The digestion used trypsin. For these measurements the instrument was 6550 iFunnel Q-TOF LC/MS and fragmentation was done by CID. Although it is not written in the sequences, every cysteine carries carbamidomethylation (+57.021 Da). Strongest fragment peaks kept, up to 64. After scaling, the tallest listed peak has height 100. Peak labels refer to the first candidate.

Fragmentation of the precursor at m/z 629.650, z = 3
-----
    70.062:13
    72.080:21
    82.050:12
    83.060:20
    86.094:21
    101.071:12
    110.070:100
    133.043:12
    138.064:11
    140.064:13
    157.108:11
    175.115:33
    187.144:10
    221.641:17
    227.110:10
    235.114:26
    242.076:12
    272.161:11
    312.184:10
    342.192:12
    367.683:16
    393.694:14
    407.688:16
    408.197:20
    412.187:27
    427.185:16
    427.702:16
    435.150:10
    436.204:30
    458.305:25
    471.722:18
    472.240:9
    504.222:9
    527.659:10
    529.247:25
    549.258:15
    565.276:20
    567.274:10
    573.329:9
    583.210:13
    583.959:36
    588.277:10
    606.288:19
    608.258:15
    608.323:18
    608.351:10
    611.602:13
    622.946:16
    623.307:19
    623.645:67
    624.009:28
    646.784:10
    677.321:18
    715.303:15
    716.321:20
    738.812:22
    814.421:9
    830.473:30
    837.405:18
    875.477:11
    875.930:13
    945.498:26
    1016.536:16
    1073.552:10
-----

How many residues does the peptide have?
18 residues in total.

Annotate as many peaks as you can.
| m/z | ion |
|---|---|
| 175.115 | y1 |
| 458.305 | y4 |
| 573.329 | y5 |
| 830.473 | y8 |
| 945.498 | y9 |
| 1016.536 | y10 |
| 1073.552 | y11 |
| 583.959 | y17+++ |
| 235.114 | b2 |
| 606.288 | b5 |
| 677.321 | b6 |
| 407.688 | b7++ |
| 436.204 | b8++ |
| 471.722 | b9++ |
| 529.247 | b10++ |
| 715.303 | b14++ |
| 157.108 | y1-H2O |
| 588.277 | b5-H2O |
| 623.645 | precursor-H2O+++ |
| 70.062 | imm P |
| 72.080 | imm V |
| 86.094 | imm L/I |
| 110.070 | imm H |

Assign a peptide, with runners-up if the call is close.
HPEELAHGAN[Deamidated]SGLDIAVR
Certainty: near certain